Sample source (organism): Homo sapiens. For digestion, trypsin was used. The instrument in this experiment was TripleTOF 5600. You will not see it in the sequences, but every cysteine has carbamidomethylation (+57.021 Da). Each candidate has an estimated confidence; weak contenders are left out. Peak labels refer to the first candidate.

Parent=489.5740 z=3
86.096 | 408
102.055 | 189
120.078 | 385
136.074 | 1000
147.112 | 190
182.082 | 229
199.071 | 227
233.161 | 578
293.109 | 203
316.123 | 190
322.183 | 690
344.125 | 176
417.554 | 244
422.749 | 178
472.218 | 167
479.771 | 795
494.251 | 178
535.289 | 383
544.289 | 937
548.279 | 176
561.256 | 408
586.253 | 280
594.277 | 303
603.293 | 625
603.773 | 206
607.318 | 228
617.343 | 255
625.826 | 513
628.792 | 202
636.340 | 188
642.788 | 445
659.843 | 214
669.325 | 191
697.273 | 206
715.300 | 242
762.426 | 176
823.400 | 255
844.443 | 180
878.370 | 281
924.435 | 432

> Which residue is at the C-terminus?
K, that is, lysine.

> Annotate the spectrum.
y1 +K (147.112), y5 (617.343), y7++ +RA (422.749), y8++ +N (479.771), y9++ +E (544.289), y10++ +Y (625.826), y10+++ (417.554), y9-H2O++ (535.289), b2-H2O (199.071), a1 (102.055), RAED internal (472.218), immonium L/I (86.096), immonium Y (136.074)

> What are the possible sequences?
ESYENRAEDIIK
Confidence: 99%